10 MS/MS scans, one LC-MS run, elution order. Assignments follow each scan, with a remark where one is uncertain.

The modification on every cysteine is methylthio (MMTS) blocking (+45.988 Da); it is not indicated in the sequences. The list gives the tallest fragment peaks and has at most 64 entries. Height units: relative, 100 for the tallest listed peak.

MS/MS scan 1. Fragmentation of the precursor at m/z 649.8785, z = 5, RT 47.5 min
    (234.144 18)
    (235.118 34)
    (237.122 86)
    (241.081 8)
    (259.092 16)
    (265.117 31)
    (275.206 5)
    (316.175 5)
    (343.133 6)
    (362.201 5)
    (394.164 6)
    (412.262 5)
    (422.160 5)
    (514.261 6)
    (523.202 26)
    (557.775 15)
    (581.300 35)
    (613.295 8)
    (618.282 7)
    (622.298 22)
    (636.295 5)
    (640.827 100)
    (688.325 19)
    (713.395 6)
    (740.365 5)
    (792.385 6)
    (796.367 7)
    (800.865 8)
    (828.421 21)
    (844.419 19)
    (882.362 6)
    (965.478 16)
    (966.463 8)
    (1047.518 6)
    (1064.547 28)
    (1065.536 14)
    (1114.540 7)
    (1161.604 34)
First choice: TYEEIEQNEHNEEGN[Deamidated]GQESAQDEATHKK
Probability: 75%
Alternative assignments: TYEEIEQNEHNEEGNGQ[Deamidated]ESAQDEATHKK (confidence 5%); anything else (confidence 20%)
Labelled peaks, taking the likeliest candidate:
a2+	237.12
b2+	265.12
y2+	275.21
b3+	394.16
y3+	412.26
y9++	514.26
b4+	523.20
y10++	557.78
y11-H2O++	613.30
b5-H2O+	618.28
y11++	622.30
b5+	636.30
y6+	713.40
y15++	800.87
y7+	828.42
y10+	1114.54

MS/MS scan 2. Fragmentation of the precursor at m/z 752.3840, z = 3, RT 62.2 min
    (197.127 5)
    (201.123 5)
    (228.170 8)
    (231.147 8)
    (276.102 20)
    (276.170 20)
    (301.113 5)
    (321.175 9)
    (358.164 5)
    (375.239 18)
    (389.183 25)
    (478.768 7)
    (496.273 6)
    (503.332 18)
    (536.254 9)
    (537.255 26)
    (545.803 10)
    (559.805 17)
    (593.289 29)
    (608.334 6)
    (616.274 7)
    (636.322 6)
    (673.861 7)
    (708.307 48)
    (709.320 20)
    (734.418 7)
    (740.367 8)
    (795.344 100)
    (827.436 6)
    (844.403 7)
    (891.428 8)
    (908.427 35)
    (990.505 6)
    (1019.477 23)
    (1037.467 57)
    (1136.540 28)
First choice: KVFKPSQGM[Oxidation]VVEISN[Deamidated]GNTSSK selected as M+1
Probability: 75%
Alternative assignments: anything else (confidence 25%)
Labelled peaks:
IS internal	201.12
b2+	228.17
FK internal	276.17
y3+	321.18
b3+	375.24
b4+	503.33
b10++	559.81
y6+	593.29
PSQGM[Oxidation]V internal	616.27
b12++	673.86
y7+	708.31
y8+	795.34
y9+	908.43
y10-H2O+	1019.48
y10+	1037.47
y11+	1136.54

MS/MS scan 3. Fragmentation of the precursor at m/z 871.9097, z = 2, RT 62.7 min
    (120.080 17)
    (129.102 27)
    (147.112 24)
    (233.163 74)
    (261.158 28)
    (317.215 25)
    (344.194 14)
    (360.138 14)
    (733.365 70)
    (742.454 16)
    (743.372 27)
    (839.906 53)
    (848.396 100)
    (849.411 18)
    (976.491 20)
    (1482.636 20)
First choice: IFTEEM[Oxidation]KN[Deamidated]GTEEGLK
Probability: 90%
Mass error: -1.8 ppm; Share of listed intensity explained: 85%; Bond coverage: 6 of 14; Order not fixed by the main ion series: I1-F2, T3-M6, G9-E12, G13-L14
Labelled peaks:
imm F	120.08
y1-H2O+	129.10
y1+	147.11
a2+	233.16
b2+	261.16
y3+	317.22
b3-H2O+	344.19
TEE internal	360.14
y7+	733.37
precursor-CH4SO++	839.91
y8+	848.40
y9+	976.49

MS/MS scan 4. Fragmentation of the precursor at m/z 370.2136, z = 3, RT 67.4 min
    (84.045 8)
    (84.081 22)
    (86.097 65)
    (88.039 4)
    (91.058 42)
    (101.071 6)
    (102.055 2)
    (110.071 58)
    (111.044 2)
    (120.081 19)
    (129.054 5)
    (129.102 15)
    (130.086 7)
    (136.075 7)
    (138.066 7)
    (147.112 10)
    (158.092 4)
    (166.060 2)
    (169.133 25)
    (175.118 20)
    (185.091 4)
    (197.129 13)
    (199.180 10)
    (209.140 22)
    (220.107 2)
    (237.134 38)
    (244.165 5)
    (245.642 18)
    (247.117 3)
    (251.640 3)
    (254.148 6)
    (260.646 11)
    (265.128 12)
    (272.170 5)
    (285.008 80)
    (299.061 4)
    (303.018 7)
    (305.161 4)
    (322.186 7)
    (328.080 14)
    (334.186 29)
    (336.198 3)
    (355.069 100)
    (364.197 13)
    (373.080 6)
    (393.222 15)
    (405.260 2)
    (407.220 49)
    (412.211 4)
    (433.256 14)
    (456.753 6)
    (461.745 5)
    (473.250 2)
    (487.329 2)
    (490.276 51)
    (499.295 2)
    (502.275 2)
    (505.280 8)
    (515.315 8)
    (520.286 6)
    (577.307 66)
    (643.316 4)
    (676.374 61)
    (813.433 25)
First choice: VPVHVSPAFR
Probability: 99%
Mass error: +0.1 ppm; Share of listed intensity explained: 52%; Bond coverage: 9 of 9; Order not fixed by the main ion series: none
Labelled peaks:
imm H	110.07
imm F	120.08
y1-NH3+	158.09
a2+	169.13
y1+	175.12
SP internal	185.09
b2+	197.13
VH-CO internal	209.14
VH internal	237.13
y4++	245.64
y2-NH3+	305.16
y2+	322.19
PVH internal	334.19
y3+	393.22
a4+	405.26
y7++	407.22
b4+	433.26
y8++	456.75
y4-NH3+	473.25
y4+	490.28
y9++	505.28
PVHVS internal	520.29
y5+	577.31
y6+	676.37
y7+	813.43

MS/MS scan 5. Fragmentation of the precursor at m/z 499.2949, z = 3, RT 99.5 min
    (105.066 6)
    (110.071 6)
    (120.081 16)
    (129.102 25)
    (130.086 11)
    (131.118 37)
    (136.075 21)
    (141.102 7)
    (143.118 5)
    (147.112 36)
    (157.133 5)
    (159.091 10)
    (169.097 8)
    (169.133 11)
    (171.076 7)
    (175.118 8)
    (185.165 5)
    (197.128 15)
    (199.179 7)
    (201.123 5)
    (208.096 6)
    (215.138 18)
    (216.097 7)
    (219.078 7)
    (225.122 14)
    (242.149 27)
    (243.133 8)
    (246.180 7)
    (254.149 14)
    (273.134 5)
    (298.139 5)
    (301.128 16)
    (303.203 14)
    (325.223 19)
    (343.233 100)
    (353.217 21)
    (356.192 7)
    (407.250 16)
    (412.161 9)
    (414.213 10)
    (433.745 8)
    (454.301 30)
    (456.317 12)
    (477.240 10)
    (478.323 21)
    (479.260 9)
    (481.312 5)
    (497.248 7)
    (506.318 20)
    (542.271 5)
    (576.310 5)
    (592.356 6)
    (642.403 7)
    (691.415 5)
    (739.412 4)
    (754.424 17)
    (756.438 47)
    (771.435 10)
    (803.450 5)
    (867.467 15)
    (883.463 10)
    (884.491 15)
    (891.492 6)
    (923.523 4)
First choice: RLHVPAEVIFNAK selected as M+2
Probability: 99%
Share of listed intensity explained: 21%; Bond coverage: 6 of 12; Order not fixed by the main ion series: R1-H3, A6-E7, V8-I9, F10-A12
Labelled peaks:
imm H	110.07
imm F	120.08
y1-H2O+	129.10
y1-NH3+	130.09
y1+	147.11
y2-NH3+	201.12
b3+	407.25
a4+	478.32
y4+	479.26
b4+	506.32
y6+	691.42
b7+	803.45
y8+	891.49

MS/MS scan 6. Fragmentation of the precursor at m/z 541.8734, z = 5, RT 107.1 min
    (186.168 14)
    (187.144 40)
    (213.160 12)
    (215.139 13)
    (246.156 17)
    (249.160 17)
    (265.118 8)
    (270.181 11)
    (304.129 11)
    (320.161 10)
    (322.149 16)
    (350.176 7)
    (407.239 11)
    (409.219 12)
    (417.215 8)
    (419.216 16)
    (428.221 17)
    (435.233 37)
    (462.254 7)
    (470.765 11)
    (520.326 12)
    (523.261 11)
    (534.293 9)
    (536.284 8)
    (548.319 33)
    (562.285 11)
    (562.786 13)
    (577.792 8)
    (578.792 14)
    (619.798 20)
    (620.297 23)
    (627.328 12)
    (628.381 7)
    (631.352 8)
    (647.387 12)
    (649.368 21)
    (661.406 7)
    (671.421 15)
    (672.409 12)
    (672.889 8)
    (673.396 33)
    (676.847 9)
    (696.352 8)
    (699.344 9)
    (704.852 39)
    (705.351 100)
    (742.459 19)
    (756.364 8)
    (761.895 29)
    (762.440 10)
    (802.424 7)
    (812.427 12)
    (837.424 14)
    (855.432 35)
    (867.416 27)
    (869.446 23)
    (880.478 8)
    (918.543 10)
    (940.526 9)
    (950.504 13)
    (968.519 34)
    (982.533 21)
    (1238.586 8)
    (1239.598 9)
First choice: FKELFHPEQLIN[Deamidated]GKEDAANNYAR
Probability: 40%
Alternative assignments: FKELFHPEQLINGKEDAAN[Deamidated]NYAR (confidence 10%); FKELFHPEQLINGKEDAANNYAR selected as M+1 (confidence 5%); anything else (confidence 45%)
Labelled peaks, taking the likeliest candidate:
y2+	246.16
y3+	409.22
y4+	523.26
b9++	578.79
b6+	802.42

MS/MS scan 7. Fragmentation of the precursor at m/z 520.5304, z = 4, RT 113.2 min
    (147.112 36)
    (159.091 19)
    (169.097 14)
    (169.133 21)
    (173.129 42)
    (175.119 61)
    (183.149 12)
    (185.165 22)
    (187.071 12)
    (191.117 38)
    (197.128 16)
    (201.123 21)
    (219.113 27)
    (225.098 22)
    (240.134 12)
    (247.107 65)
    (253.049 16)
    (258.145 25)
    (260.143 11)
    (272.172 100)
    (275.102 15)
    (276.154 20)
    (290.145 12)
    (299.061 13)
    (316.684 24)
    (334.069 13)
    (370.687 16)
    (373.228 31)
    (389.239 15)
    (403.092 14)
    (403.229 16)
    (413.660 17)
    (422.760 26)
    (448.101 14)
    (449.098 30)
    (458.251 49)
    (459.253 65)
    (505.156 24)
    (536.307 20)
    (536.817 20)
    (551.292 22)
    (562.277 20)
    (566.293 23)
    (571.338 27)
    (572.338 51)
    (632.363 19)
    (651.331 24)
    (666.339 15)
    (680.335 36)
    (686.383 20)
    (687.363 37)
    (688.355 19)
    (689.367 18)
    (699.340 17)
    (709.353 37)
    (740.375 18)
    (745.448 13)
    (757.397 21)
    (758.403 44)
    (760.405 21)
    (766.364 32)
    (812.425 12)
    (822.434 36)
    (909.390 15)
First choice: QRPHLIVLDEPTNYLDR
Probability: 99%
Mass error: +0.8 ppm; Share of listed intensity explained: 18%; Bond coverage: 10 of 16; Order not fixed by the main ion series: Q1-H4, L8-D9, E10-T12
Labelled peaks:
y1+	175.12
b4++	260.14
y2+	290.15
b5++	316.68
b6++	373.23
y3+	403.23
b7++	422.76
b9++	536.82
y4+	566.29
b5+	632.36
y5+	680.34
b6+	745.45

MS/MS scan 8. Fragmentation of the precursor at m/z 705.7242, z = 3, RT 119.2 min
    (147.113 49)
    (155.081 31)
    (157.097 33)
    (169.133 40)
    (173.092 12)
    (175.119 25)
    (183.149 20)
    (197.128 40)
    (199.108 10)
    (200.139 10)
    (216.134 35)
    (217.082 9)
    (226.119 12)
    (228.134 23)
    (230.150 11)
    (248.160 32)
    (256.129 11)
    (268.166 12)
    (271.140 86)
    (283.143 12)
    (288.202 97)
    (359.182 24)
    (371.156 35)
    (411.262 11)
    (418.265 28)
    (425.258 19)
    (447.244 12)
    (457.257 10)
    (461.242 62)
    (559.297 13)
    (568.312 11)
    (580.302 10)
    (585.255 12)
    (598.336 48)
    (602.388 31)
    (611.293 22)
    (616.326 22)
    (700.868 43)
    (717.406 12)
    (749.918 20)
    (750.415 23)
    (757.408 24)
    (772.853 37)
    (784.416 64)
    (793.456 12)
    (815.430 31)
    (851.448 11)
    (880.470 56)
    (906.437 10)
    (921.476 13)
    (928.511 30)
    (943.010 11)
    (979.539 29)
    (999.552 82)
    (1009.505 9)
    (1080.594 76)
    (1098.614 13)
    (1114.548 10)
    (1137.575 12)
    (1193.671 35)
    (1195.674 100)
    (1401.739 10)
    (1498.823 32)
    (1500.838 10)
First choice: KTASEVPAHLTVYDIAGLTK selected as M+1
Probability: 99%
Share of listed intensity explained: 36%; Bond coverage: 12 of 19; Order not fixed by the main ion series: K1-T2, A3-V6, P7-A8, I15-A16, G17-L18
Labelled peaks:
y1+	147.11
b2+	230.15
y2+	248.16
VPA internal	268.17
y4+	418.27
b9++	461.24
b11-H2O++	559.30
b11++	568.31
y6+	602.39
b6+	616.33
y7+	717.41
y14++	749.92
y14++ 13C	750.42
b8+	784.42
y8+	880.47
b9+	921.48
y18++	943.01
y9+	979.54
y10+	1080.59
y11+	1193.67
y14+	1498.82

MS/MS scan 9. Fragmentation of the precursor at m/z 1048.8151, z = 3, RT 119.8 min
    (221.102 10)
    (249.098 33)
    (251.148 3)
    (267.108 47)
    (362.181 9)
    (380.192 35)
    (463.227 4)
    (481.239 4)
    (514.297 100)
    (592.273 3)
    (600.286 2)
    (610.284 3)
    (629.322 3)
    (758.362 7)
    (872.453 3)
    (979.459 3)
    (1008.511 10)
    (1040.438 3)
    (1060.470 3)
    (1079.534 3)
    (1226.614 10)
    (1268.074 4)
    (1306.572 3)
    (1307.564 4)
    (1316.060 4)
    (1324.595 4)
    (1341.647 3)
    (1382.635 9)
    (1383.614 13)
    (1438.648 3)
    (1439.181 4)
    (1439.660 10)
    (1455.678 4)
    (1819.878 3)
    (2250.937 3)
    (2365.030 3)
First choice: EHLTEGGNMAFHN[Deamidated]HLNDFAHIEDPLER
Probability: 85%
Alternative assignments: anything else (confidence 15%)
Mass error: +2.5 ppm; Share of listed intensity explained: 85%; Bond coverage: 14 of 26; Order not fixed by the main ion series: E1-H2, G6-A10, H12-L15, H20-I21, P24-R27
Labelled peaks:
b2-H2O+	249.10
HL internal	251.15
b2+	267.11
b3-H2O+	362.18
b3+	380.19
b4-H2O+	463.23
b4+	481.24
y4+	514.30
b5-H2O+	592.27
b5+	610.28
y5+	629.32
y6+	758.36
y16++	979.46
y8+	1008.51
b10+	1040.44
y9+	1079.53
y10+	1226.61
y22++	1268.07
b12-H2O+	1306.57
b12-NH3+	1307.56
b23++	1316.06
y11+	1341.65
y12-NH3+	1438.65
y25++	1439.66
y12+	1455.68

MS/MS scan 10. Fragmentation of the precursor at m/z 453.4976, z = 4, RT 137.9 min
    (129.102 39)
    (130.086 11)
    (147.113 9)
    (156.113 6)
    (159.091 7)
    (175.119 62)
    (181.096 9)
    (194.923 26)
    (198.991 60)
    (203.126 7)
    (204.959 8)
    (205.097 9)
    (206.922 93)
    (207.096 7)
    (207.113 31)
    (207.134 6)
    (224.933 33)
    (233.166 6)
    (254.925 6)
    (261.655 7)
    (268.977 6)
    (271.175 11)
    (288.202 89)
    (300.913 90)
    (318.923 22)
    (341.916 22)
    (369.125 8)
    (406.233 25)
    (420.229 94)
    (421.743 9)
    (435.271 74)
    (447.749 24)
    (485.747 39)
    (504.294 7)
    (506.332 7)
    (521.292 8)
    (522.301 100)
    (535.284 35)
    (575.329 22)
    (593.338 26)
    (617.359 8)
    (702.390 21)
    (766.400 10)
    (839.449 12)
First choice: FGVKNGVHMVFASFIR selected as M+2
Probability: 99%
Share of listed intensity explained: 50%; Bond coverage: 10 of 15; Order not fixed by the main ion series: F1-G2, V3-V7
Labelled peaks:
y1+	175.12
b2+	205.10
y4++	261.66
y2-NH3+	271.18
y2+	288.20
b8++	420.23
y3+	435.27
b9++	485.75
y4-H2O+	504.29
y4+	522.30
b10++	535.28
y5-H2O+	575.33
y5+	593.34
b7+	702.39
b8+	839.45

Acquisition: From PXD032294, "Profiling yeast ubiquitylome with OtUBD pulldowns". Sample origin: Saccharomyces cerevisiae. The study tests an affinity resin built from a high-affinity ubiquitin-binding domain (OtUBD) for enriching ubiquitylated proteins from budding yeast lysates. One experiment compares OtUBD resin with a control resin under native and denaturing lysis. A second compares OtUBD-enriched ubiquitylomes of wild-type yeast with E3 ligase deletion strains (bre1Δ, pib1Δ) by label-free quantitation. The proteins were cleaved with trypsin. The measurements were made on Q Exactive.